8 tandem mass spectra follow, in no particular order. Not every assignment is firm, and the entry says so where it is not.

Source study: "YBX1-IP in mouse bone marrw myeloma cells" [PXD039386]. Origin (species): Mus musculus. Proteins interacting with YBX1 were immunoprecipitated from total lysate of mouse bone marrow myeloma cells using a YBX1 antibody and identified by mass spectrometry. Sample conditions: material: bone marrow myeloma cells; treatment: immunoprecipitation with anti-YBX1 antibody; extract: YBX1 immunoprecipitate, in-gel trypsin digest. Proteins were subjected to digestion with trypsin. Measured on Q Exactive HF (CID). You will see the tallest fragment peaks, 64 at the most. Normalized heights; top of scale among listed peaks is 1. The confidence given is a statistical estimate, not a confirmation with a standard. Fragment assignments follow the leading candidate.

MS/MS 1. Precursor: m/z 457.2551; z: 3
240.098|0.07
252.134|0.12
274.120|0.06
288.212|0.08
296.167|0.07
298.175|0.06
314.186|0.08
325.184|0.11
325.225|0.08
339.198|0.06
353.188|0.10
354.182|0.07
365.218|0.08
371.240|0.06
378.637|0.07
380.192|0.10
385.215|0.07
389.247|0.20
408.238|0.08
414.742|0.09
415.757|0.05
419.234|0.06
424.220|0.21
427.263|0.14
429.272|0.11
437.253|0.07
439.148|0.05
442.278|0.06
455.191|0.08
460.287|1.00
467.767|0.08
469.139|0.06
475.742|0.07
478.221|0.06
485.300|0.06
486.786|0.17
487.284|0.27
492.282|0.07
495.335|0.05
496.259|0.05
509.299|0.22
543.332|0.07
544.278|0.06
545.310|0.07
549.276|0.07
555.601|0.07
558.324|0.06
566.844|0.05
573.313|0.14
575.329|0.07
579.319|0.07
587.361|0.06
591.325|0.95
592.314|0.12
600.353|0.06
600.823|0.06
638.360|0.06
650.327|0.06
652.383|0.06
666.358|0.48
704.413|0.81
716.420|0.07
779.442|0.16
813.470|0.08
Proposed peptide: not identified

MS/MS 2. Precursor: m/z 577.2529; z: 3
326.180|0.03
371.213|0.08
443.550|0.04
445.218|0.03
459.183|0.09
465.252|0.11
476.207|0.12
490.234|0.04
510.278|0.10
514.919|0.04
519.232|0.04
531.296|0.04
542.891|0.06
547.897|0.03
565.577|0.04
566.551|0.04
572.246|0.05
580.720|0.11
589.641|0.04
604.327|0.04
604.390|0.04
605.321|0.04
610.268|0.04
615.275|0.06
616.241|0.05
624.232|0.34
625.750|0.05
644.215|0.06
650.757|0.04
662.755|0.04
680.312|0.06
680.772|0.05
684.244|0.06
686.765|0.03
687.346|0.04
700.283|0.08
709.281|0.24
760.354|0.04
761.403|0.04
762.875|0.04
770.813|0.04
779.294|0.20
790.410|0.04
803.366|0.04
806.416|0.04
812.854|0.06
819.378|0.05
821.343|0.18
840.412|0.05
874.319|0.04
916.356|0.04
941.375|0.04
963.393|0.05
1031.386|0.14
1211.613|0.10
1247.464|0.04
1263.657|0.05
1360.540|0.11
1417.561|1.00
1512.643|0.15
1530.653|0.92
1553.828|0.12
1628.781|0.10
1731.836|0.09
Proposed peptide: not identified

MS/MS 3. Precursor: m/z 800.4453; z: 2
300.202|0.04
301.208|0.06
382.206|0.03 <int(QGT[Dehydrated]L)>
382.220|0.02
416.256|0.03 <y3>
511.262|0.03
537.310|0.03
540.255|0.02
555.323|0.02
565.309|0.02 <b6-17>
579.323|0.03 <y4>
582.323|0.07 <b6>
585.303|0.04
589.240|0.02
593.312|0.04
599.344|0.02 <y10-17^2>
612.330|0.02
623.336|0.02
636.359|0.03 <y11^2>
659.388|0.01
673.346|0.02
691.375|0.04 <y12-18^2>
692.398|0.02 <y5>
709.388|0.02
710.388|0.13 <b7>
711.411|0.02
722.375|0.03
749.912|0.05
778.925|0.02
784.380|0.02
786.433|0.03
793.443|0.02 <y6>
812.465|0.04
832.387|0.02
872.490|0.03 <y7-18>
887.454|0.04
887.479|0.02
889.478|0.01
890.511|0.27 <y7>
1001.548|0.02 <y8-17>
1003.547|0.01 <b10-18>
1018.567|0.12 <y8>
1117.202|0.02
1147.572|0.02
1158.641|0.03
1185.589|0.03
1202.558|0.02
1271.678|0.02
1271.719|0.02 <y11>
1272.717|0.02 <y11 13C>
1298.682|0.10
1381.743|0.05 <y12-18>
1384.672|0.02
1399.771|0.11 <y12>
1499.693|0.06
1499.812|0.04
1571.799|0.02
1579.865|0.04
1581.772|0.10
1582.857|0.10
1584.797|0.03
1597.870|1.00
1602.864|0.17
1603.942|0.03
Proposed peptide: VTQGT[Dehydrated]LQPTLYQIR (likely, 80%); or VT[Dehydrated]QGTLQPTLYQIR (unlikely, 5%)
Localization is not certain.

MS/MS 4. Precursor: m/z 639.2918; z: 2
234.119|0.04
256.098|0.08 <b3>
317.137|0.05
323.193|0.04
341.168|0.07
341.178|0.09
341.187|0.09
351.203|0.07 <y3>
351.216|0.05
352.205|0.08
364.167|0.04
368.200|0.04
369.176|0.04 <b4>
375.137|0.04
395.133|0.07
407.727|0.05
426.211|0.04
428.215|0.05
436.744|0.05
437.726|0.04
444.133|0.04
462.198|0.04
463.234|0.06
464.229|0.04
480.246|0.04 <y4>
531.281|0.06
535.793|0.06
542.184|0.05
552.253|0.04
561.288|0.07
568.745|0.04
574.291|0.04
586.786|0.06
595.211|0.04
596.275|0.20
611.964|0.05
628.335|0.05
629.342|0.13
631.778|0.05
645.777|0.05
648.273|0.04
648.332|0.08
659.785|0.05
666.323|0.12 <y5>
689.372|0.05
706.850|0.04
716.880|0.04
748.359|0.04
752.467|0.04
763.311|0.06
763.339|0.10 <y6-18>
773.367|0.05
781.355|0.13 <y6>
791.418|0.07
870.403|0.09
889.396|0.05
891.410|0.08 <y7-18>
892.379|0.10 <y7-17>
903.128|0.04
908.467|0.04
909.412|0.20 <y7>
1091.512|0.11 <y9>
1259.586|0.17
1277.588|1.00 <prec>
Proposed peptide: DAS[Dehydrated]LQDWEFGK (likely, 75%); or D[Dehydrated]ASLQDWEFGK (unlikely, 15%)
Localization is not certain.

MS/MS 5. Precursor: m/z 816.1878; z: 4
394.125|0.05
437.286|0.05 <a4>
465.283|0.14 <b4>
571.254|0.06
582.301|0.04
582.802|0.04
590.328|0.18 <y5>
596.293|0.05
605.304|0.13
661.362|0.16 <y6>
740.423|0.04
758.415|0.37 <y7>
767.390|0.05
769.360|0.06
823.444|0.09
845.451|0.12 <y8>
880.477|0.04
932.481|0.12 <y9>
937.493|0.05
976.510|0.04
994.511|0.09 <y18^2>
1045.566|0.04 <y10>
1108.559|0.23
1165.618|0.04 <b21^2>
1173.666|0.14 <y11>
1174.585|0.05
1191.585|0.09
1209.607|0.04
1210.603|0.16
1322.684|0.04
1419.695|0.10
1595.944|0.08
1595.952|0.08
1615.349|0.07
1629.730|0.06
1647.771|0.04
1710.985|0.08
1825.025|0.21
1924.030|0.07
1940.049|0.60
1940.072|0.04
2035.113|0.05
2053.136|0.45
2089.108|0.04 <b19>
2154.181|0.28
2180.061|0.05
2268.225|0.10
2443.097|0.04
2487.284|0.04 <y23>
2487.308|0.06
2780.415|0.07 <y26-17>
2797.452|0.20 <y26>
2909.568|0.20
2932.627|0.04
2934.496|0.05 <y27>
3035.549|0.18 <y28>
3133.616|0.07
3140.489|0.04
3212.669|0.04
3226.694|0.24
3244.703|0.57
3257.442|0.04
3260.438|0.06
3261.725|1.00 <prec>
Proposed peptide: IITHPNVNGNTLDNDIMLIKLSSPATLNSR (possible, 40%)

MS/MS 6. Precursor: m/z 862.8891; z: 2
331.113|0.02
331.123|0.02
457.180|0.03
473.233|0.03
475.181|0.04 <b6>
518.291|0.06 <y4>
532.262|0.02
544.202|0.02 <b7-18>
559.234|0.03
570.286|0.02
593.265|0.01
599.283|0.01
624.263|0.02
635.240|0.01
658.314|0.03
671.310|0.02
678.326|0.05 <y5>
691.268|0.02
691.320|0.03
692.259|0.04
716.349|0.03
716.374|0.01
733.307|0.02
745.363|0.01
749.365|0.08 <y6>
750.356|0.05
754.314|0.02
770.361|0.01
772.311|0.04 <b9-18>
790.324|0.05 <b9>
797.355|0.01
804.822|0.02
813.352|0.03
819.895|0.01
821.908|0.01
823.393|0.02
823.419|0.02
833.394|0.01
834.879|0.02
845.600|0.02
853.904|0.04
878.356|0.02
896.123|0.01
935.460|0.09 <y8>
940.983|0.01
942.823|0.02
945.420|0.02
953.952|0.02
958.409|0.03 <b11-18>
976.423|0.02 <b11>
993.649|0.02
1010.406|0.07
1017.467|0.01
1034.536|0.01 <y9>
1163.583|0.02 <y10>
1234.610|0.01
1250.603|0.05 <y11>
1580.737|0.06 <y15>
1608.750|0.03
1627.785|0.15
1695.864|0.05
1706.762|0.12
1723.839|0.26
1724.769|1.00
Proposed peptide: GSSGN[Deamidated]ASEVSVAC[Carbamidomethyl]LTER (probable, 95%)
Mods: deamidation on N5 and carbamidomethylation on C13 | Molecular formula: C67H113N21O30S | Share of listed intensity explained: 20%

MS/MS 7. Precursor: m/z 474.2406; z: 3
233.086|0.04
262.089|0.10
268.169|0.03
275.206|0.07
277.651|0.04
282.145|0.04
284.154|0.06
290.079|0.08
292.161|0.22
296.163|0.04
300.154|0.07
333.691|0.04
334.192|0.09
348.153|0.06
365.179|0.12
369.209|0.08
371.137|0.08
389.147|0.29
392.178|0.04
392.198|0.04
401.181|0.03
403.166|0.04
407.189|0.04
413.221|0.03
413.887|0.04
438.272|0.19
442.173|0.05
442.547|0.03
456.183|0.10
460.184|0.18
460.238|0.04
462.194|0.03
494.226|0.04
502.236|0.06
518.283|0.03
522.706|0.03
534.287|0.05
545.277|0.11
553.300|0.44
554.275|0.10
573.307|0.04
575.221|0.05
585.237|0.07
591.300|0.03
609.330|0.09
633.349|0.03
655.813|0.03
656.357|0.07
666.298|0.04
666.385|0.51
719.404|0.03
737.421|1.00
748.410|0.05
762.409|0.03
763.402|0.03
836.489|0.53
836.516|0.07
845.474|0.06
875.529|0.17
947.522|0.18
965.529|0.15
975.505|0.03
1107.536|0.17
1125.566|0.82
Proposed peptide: unidentified

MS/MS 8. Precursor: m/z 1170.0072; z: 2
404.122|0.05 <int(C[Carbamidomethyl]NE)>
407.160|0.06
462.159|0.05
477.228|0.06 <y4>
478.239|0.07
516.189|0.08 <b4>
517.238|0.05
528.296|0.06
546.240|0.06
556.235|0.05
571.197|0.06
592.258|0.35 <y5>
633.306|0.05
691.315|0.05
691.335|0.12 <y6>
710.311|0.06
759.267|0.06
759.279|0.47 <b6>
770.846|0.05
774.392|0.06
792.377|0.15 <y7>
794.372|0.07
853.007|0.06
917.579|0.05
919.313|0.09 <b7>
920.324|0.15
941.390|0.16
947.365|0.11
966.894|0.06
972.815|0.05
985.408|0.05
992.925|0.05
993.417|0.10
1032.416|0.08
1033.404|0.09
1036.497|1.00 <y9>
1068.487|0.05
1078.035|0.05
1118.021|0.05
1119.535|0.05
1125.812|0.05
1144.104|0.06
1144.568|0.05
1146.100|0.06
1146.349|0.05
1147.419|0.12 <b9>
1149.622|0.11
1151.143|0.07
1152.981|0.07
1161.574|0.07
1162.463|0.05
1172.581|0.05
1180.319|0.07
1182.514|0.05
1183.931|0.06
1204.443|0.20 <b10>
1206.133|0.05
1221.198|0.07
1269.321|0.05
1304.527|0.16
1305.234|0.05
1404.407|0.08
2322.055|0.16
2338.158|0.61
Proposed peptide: C[Pyro-carbamidomethyl]VIC[Carbamidomethyl]NEC[Carbamidomethyl]LDGVPFTVDSENK (likely, 70%)